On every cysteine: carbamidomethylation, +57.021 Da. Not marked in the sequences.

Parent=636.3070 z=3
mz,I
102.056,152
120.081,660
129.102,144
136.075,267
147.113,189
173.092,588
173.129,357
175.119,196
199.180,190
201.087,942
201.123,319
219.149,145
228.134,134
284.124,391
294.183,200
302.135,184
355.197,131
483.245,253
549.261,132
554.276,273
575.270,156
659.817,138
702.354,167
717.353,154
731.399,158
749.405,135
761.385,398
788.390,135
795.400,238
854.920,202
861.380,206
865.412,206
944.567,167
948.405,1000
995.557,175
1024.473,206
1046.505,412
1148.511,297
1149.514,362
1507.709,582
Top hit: AETVSTGLSISCFAGHNR, very high, 99%
Calculated mass: 1905.9003 Da
Mass error: -0.6 ppm
Share of listed intensity explained: 56%
Cleavages seen: 9 of 17
Measured neutral mass: 1905.899 Da
Residues the ladder does not order: A1-E2, V4-T6, G7-L8, S9-I10, C12-F13, G15-N17
Fragment ions: 102.056 is immonium E | 120.081 is immonium F | 173.092 is a2+ | 173.129 is int(TV-CO) | 175.119 is y1+ | 201.087 is b2+ | 201.123 is int(TV) | 284.124 is b3-H2O+ | 302.135 is b3+ | 483.245 is y4+ | 554.276 is y5+ | 659.817 is y12++ | 861.380 is y7+ | 948.405 is y8+ | 1148.511 is y10+ | 1149.514 is y10+ iso1

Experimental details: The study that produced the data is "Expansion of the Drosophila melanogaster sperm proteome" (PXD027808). Sample source (organism): Drosophila melanogaster. Experimental condition: strain: w1118; material: sperm from seminal vesicles; time: 7 days old; medium: cornmeal medium. Protease for the digest: trypsin. The instrument used was Q Exactive.